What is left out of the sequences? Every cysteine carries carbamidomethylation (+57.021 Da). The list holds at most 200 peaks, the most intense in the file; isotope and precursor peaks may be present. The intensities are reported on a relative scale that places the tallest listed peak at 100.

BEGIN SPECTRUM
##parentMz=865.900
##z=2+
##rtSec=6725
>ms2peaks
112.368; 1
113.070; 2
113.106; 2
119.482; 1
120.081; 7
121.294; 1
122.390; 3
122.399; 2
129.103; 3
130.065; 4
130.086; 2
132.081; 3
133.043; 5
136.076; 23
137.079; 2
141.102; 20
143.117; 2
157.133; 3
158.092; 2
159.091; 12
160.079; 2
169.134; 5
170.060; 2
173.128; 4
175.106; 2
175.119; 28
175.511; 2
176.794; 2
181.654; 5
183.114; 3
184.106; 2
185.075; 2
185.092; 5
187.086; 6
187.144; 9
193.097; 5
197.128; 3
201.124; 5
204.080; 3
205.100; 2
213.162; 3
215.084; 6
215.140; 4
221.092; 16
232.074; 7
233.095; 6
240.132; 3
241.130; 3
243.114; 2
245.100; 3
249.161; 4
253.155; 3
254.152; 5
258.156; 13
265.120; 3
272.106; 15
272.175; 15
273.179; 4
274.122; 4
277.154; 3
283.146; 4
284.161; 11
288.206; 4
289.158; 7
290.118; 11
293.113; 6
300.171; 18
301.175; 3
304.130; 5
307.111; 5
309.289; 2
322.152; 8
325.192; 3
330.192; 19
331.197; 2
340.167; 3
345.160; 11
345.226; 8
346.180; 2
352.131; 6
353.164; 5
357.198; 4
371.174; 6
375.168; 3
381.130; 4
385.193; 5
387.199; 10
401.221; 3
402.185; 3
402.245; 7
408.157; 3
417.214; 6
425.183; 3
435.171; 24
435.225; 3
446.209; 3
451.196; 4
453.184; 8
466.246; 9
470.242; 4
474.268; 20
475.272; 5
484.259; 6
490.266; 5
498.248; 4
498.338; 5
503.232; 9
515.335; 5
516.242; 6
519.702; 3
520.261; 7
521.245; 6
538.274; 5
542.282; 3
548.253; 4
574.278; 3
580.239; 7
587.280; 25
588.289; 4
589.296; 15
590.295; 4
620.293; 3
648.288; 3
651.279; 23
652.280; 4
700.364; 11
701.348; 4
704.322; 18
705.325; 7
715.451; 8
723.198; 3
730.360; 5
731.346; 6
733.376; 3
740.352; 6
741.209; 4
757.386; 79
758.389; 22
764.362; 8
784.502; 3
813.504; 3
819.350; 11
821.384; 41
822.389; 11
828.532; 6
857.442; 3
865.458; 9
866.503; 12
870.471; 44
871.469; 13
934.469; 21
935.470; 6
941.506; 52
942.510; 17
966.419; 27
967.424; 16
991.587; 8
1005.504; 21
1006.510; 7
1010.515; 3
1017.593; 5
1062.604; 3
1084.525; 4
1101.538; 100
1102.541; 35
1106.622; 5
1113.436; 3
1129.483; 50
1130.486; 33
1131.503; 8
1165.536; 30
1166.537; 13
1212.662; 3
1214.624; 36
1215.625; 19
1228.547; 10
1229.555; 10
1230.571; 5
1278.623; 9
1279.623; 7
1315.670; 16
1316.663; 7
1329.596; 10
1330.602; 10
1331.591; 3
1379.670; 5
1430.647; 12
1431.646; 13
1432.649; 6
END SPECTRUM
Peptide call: YGMTLCALGIAEEM(ox)R
Chance of being right: 99%
Mods: oxidation on M14 | Elemental formula: C72H119N19O24S3 | Matched intensity: 52% | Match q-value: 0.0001 | From protein: Possible iron-regulated short-chain dehydrogenase/reductase (Rv3224, O05842) | Position in protein: 167-181 | Measured neutral mass: 1729.785 Da
Matched peaks: 133.043 -> imm(C(cam)), 136.076 -> imm(Y), 137.079 -> imm(Y) 13C, 158.092 -> y1-NH3, 175.119 -> y1, 193.097 -> a2, 221.092 -> b2, 258.156 -> y2-CH4SO, 272.106 -> internal GMT-H2O, 290.118 -> internal GMT, 322.152 -> y2, 345.160 -> internal LCA, 346.180 -> internal MTL, 352.131 -> b3, 375.168 -> internal TLC, 387.199 -> y3-CH4SO, 402.185 -> y7-H2O^2, 425.183 -> a4, 435.171 -> b4-H2O, 446.209 -> internal TLCA, 451.196 -> y3, 453.184 -> b4, 516.242 -> y4-CH4SO, 548.253 -> b5-H2O, 580.239 -> y4, 587.280 -> y5-CH4SO, 588.289 -> y5-CH4SO 13C, 651.279 -> y5, 652.280 -> y5 13C, 700.364 -> y6-CH4SO, 757.386 -> y7-CH4SO, 758.389 -> y7-CH4SO 13C, 764.362 -> y6, 821.384 -> y7, 822.389 -> y7 13C, 870.471 -> y8-CH4SO, 871.469 -> y8-CH4SO 13C, 934.469 -> y8, 935.470 -> y8 13C, 941.506 -> y9-CH4SO, 942.510 -> y9-CH4SO 13C, 1005.504 -> y9, 1006.510 -> y9 13C, 1101.538 -> y10-CH4SO, 1102.541 -> y10-CH4SO 13C, 1165.536 -> y10, 1166.537 -> y10 13C, 1214.624 -> y11-CH4SO, 1215.625 -> y11-CH4SO 13C, 1278.623 -> y11, 1279.623 -> y11 13C, 1315.670 -> y12-CH4SO, 1316.663 -> y12-CH4SO 13C, 1379.670 -> y12

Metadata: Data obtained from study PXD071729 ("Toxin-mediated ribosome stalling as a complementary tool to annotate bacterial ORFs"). The analysed material came from Mycobacterium tuberculosis H37Rv. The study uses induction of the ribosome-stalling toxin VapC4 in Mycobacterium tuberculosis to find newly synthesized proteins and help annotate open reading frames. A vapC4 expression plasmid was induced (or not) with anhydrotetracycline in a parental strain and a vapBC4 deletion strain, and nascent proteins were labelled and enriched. enzyme=trypsin. Mass spectrometer: Orbitrap Eclipse.